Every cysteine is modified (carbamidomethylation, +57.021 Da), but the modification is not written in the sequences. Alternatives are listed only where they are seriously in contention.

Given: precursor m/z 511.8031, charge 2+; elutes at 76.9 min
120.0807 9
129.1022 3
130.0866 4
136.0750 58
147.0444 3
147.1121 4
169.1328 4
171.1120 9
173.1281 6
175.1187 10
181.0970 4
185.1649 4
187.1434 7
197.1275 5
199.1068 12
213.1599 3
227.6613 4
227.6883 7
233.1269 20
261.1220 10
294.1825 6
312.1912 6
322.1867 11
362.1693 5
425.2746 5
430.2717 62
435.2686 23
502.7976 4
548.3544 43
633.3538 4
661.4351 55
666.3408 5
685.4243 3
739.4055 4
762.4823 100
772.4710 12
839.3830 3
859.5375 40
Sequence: YPTLLLFR
Probability correct: 0.99
Chemical formula: C51H79N11O11
Calculated monoisotopic mass: 1021.5961 Da
Intensity explained: 85%
Bonds covered: 7 of 7
Taxon: Homo sapiens
Ion assignments: 120.08 (immonium F); 136.08 (immonium Y); 171.11 (internal PT-CO); 175.12 (y1); 181.10 (internal PT-H2O); 199.11 (internal PT); 233.13 (a2); 261.12 (b2); 294.18 (internal PTL-H2O); 312.19 (internal PTL); 322.19 (y2); 362.17 (b3); 425.27 (internal PTLL); 430.27 (y7(2+)); 435.27 (y3); 502.80 (p-H2O(2+)); 548.35 (y4); 661.44 (y5); 685.42 (internal PTLLLF); 762.48 (y6); 859.54 (y7)

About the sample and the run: Biological source: Homo sapiens. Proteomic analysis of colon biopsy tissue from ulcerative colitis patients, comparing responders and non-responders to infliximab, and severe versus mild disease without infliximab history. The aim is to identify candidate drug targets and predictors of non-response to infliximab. Sample details: material: colon biopsy tissue; clinical group: severe ulcerative colitis; treatment: none (no infliximab history). Proteolytic enzyme: trypsin. Precursors were fragmented using HCD; instrument: Orbitrap Exploris 480.